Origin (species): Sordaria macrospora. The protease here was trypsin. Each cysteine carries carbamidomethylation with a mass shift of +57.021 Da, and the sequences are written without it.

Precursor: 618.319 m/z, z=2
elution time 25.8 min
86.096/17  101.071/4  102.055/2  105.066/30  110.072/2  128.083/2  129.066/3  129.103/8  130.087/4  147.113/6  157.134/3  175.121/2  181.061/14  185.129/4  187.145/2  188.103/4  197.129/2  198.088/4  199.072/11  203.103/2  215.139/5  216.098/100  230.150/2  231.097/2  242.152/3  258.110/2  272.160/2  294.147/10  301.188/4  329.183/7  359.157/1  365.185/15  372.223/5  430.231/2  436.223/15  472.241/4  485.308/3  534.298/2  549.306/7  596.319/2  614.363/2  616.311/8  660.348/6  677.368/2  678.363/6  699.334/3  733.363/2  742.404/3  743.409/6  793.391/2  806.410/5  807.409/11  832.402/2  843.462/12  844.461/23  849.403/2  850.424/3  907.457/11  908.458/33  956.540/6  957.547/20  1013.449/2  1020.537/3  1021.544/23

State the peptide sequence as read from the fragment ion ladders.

Neutral precursor mass: 1234.623 Da, from m/z 618.319 at charge 2+.

y series, read from the C-terminus, starting from water plus a proton (19.018):
y1 147.113: +128.095 = K
y2 294.147: +147.034 = M(+15.99)
y3 365.185: +71.038 = A
y4 436.223: +71.038 = A
y5 549.306: +113.083 = L/I
y6 677.368: +128.062 = Q
y7 806.410: +129.042 = E
y8 907.457: +101.047 = T
y9 1020.537: +113.080 = L/I
From the end of the y ladder to the whole peptide (MH+): 215.09 = a mass that would fit N + T, or Q + S

Here is the b series, read from the N-terminus and starting from a proton (1.007):
b2 216.098: +215.091 = a mass that would fit N + T, or Q + S
b3 329.183: +113.085 = L/I
b4 430.231: +101.048 = T

Reading, N- to C-terminus: [215.091]LTEQLAAM[+15.9949]K (unresolved stretches are given as masses). Mass does not tell L from I, so L stands for either.

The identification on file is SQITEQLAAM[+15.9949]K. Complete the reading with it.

SQ weighs 215.091, for the gap of 215.091.
Whole peptide: calculated 1234.623 Da, measured 1234.623.

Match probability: 0.99
Annotated peaks: 147.113 y1+, 294.147 y2+, 365.185 y3+, 436.223 y4+, 549.306 y5+, 677.368 y6+, 806.410 y7+, 907.457 y8+, 1020.537 y9+, 216.098 b2+, 329.183 b3+, 430.231 b4+, 129.103 y1-H2O+, 130.087 y1-NH3+, 230.150 y2-CH4SO+, 372.223 y4-CH4SO+, 485.308 y5-CH4SO+, 843.462 y8-CH4SO+, 956.540 y9-CH4SO+, 198.088 b2-H2O+, 199.072 b2-NH3+, 188.103 a2+, 301.188 a3+, 157.134 internal-LA-CO, 185.129 internal-LA, 187.145 internal-IT-CO, 197.129 internal-IT-H2O, 203.103 internal-TE-CO, 215.139 internal-IT, 231.097 internal-TE, 242.152 internal-QI, 258.110 internal-EQ, 359.157 internal-TEQ, 472.241 internal-QITE, 86.096 imm L/I, 101.071 imm Q, 102.055 imm E